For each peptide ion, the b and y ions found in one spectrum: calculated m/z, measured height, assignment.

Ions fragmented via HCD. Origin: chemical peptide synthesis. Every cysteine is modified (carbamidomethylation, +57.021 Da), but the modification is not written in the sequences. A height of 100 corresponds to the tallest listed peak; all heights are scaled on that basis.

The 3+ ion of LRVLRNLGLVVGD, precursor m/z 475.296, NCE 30
134.045 ... 31 <y1>; 191.066 ... 36 <y2>; 290.135 ... 5 <y3>; 461.801 ... 3 <b8(2+)>; 518.343 ... 30 <b9(2+)>; 567.877 ... 100 <b10(2+)>
617.411 ... 49 <b11(2+)>; 645.922 ... 25 <b12(2+)>

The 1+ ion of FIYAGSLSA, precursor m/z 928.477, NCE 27
177.087 ... 9 <y2>; 261.160 ... 75 <b2>; 290.171 ... 9 <y3>; 377.203 ... 5 <y4>; 424.223 ... 100 <b3>; 434.225 ... 16 <y5>
495.260 ... 44 <b4>; 505.262 ... 39 <y6>; 552.282 ... 31 <b5>; 639.314 ... 75 <b6>; 668.325 ... 55 <y7>; 752.398 ... 34 <b7>
839.430 ... 20 <b8>

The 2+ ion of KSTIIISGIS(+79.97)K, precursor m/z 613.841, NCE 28
147.113 ... 20 <y1>; 216.134 ... 47 <b2>; 314.111 ... 10 <y2>; 317.182 ... 7 <b3>; 430.266 ... 24 <b4>; 484.217 ... 4 <y4>
543.350 ... 27 <b5>; 571.249 ... 27 <y5>; 656.434 ... 21 <b6>; 684.333 ... 27 <y6>; 743.466 ... 7 <b7>; 797.417 ... 20 <y7>
800.488 ... 9 <b8>; 910.501 ... 7 <y8>; 913.572 ... 100 <b9>; 1011.549 ... 16 <y9>; 1098.581 ... 24 <y10>

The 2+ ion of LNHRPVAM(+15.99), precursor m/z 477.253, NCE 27
166.053 ... 42 <y1>; 228.134 ... 12 <b2>; 237.090 ... 22 <y2>; 359.211 ... 7 <b6(2+)>; 363.689 ... 100 <y6(2+)>; 365.193 ... 8 <b3>
394.730 ... 17 <b7(2+)>; 420.711 ... 45 <y7(2+)>; 433.212 ... 21 <y4>; 521.294 ... 14 <b4>; 589.313 ... 35 <y5>; 717.415 ... 12 <b6>
726.372 ... 70 <y6>; 788.453 ... 18 <b7>; 840.414 ... 7 <y7>

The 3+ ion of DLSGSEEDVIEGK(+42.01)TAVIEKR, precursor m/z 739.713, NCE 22
229.118 ... 17 <b2>; 316.150 ... 6 <b3>; 460.204 ... 1 <b5>; 522.314 ... 1 <y9(2+)>; 586.835 ... 2 <y10(2+)>; 643.377 ... 3 <y11(2+)>
692.912 ... 2 <y12(2+)>; 750.425 ... 7 <y13(2+)>; 814.946 ... 11 <y14(2+)>; 879.468 ... 13 <y15(2+)>; 922.984 ... 13 <y16(2+)>; 951.494 ... 38 <y17(2+)>
995.010 ... 100 <y18(2+)>; 1172.663 ... 1 <y10>

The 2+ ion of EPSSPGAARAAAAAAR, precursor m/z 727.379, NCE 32
175.119 ... 13 <y1>; 527.299 ... 7 <y12(2+)>; 530.305 ... 1 <y6>; 570.815 ... 2 <y13(2+)>; 601.342 ... 3 <y7>; 614.331 ... 3 <y14(2+)>
662.858 ... 100 <y15(2+)>; 853.416 ... 1 <b9>; 1279.639 ... 5 <b15>

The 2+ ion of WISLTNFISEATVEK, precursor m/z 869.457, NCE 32
147.113 ... 12 <y1>; 276.155 ... 17 <y2>; 300.171 ... 50 <b2>; 375.224 ... 13 <y3>; 387.203 ... 28 <b3>; 476.271 ... 24 <y4>
547.309 ... 30 <y5>; 601.334 ... 4 <b5>; 676.351 ... 29 <y6>; 763.383 ... 70 <y7>; 876.467 ... 53 <y8>; 1023.536 ... 33 <y9>
1137.579 ... 38 <y10>; 1238.626 ... 58 <y11>; 1351.710 ... 18 <y12>; 1438.742 ... 100 <y13>; 1551.826 ... 10 <y14>

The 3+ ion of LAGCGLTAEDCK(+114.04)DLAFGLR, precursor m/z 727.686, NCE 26
175.119 ... 13 <y1>; 185.128 ... 44 <b2>; 242.150 ... 11 <b3>; 288.203 ... 3 <y2>; 345.224 ... 33 <y3>; 402.181 ... 8 <b4>
459.202 ... 10 <b5>; 492.293 ... 39 <y4>; 517.293 ... 7 <y8(2+)>; 563.330 ... 49 <y5>; 572.286 ... 11 <b6>; 597.308 ... 14 <y9(2+)>
654.822 ... 16 <y10(2+)>; 673.334 ... 6 <b7>; 676.414 ... 23 <y6>; 719.343 ... 18 <y11(2+)>; 744.371 ... 3 <b8>; 753.322 ... 5 <b13(2+)>
754.862 ... 27 <y12(2+)>; 791.441 ... 36 <y7>; 805.386 ... 58 <y13(2+)>; 861.928 ... 17 <y14(2+)>; 890.438 ... 52 <y15(2+)>; 970.454 ... 21 <y16(2+)>
988.440 ... 5 <b10>; 998.964 ... 100 <y17(2+)>; 1033.579 ... 8 <y8>; 1034.483 ... 41 <y18(2+)>; 1193.609 ... 9 <y9>; 1308.636 ... 12 <y10>
1437.679 ... 7 <y11>; 1508.716 ... 8 <y12>; 1609.764 ... 5 <y13>

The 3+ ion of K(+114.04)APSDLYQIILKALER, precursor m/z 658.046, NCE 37
175.119 ... 26 <y1>; 304.162 ... 7 <y2>; 308.692 ... 3 <y5(2+)>; 314.182 ... 38 <b2>; 365.235 ... 5 <y6(2+)>; 417.246 ... 11 <y3>
478.319 ... 3 <y8(2+)>; 488.283 ... 44 <y4>; 509.254 ... 3 <b8(2+)>; 542.348 ... 5 <y9(2+)>; 613.294 ... 6 <b5>; 616.378 ... 54 <y5>
623.880 ... 7 <y10(2+)>; 680.422 ... 12 <y11(2+)>; 726.378 ... 27 <b6>; 729.462 ... 77 <y6>; 737.935 ... 9 <y12(2+)>; 781.451 ... 16 <y13(2+)>
829.977 ... 85 <y14(2+)>; 842.546 ... 100 <y7>; 865.496 ... 13 <y15(2+)>; 889.441 ... 11 <b7>; 955.630 ... 63 <y8>; 1017.500 ... 14 <b8>
1083.688 ... 64 <y9>; 1130.584 ... 4 <b9>; 1246.752 ... 38 <y10>; 1474.863 ... 4 <y12>

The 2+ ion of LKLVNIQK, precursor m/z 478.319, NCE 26
147.113 ... 8 <y1>; 242.186 ... 31 <b2>; 275.171 ... 7 <y2>; 355.270 ... 9 <b3>; 388.255 ... 4 <y3>; 421.777 ... 42 <y7(2+)>
454.339 ... 3 <b4>; 502.298 ... 13 <y4>; 601.367 ... 26 <y5>; 681.466 ... 3 <b6>; 714.451 ... 100 <y6>; 809.524 ... 3 <b7>
842.546 ... 5 <y7>

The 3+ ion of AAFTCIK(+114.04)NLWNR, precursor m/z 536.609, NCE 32
143.081 ... 31 <b2>; 175.119 ... 23 <y1>; 289.162 ... 32 <y2>; 290.150 ... 7 <b3>; 294.666 ... 4 <y4(2+)>; 391.198 ... 4 <b4>
472.757 ... 10 <y6(2+)>; 475.241 ... 100 <y3>; 529.299 ... 12 <y7(2+)>; 551.228 ... 4 <b5>; 588.325 ... 36 <y4>; 609.314 ... 27 <y8(2+)>
659.838 ... 22 <y9(2+)>; 660.332 ... 19 <b10(2+)>; 702.368 ... 83 <y5>; 733.372 ... 19 <y10(2+)>; 944.506 ... 49 <y6>; 1057.590 ... 25 <y7>
1217.621 ... 8 <y8>